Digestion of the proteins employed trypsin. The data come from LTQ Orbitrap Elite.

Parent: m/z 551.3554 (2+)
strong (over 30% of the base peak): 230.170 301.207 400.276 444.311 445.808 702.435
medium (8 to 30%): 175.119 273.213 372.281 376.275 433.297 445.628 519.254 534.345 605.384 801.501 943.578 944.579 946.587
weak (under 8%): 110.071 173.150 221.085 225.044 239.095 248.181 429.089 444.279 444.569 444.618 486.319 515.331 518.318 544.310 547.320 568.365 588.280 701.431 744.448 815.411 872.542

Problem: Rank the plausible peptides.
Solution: (+229.16)-AVPATGK(+229.16) (confidence 0.99)

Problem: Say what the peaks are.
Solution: y(1) 376.28, y(2) 433.30, y(3) 534.35, y(4) 605.38, y(5) 702.44, y(6) 801.50, b(1) 301.21, b(2) 400.28, b(4) 568.37, a(1) 273.21, a(2) 372.28, whole tag 230.17

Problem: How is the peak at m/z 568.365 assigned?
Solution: mz=568.365; ion=b(4); description=the first 4 residues (AVPA), charge 1+

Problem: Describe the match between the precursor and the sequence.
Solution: The mass error is +0.3 ppm, as the calculated m/z is 551.3552.

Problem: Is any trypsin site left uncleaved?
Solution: None.